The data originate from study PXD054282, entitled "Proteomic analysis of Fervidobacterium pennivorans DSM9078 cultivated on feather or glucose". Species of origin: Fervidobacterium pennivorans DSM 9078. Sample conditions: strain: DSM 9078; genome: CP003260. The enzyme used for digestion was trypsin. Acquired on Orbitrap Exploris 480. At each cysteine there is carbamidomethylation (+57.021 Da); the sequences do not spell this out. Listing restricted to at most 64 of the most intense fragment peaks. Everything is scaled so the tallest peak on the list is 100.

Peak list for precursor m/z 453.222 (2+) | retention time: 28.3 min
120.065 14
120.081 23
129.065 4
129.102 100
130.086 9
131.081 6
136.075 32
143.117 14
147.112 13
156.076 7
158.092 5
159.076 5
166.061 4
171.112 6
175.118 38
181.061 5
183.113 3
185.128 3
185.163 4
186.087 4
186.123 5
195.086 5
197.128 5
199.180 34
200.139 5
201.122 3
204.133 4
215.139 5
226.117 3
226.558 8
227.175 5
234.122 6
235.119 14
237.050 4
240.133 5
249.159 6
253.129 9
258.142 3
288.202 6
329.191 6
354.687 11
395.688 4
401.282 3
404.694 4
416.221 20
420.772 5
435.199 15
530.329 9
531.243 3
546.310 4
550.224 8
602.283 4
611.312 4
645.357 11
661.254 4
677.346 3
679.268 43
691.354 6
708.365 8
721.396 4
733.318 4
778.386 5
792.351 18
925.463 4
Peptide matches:
#1 IIEDMER 0.99
Mods: none; Formula: C37H64N10O14S; Calculated mass: 904.4324 Da; Matched intensity: 27%; Bond coverage: 6 of 6; Source protein: Peptide chain release factor 2 (prfB, H9UEY9); Order not shown by the fragments: none
Interpreted peaks:
- 158.092: y1-NH3
- 175.118: y1
- 199.180: a2
- 227.175: b2
- 435.199: y3
- 550.224: y4
- 602.283: b5
- 661.254: y5-H2O
- 679.268: y5
- 792.351: y6